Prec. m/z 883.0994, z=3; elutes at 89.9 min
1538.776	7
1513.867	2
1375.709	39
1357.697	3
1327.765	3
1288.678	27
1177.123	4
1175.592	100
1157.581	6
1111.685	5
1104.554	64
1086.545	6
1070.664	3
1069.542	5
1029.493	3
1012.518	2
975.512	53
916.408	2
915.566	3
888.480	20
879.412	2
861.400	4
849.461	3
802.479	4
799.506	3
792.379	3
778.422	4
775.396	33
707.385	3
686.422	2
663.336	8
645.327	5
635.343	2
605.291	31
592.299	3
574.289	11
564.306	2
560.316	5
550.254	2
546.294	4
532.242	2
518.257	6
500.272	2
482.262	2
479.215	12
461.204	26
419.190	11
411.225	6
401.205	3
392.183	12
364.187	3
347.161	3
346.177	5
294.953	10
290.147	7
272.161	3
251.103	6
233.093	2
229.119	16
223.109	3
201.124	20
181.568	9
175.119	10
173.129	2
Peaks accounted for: 175.119 (y1) | 560.316 (y5) | 707.385 (y6) | 778.422 (y7) | 849.461 (y8) | 916.408 (b8) | 1012.518 (y9) | 1029.493 (b9) | 1069.542 (y10)
Peptide call: C(cam)LDTDPTLISYADLGYAAFGTK(ac)GR
Chance of being right: 0.90
PTMs: carbamidomethylation on C1 and acetylation on K22
Monoisotopic mass: 2646.2636 Da
Cleavages seen: 9 of 23
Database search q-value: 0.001
Protein match: Vacuolar amino acid transporter 1 (AVT1, P47082)
Residues: 262-285
Organism: Saccharomyces cerevisiae
Order not shown by the fragments: C1-L8, S10-L14, G20-G23

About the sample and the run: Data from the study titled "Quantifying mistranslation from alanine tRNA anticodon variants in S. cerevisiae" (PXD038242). Sample species: Saccharomyces cerevisiae. Recorded for this sample: material: cells; medium: medium lacking leucine and uracil. The peptides come from proteins digested with trypsin. Which instrument and fragmentation? Orbitrap Eclipse and HCD.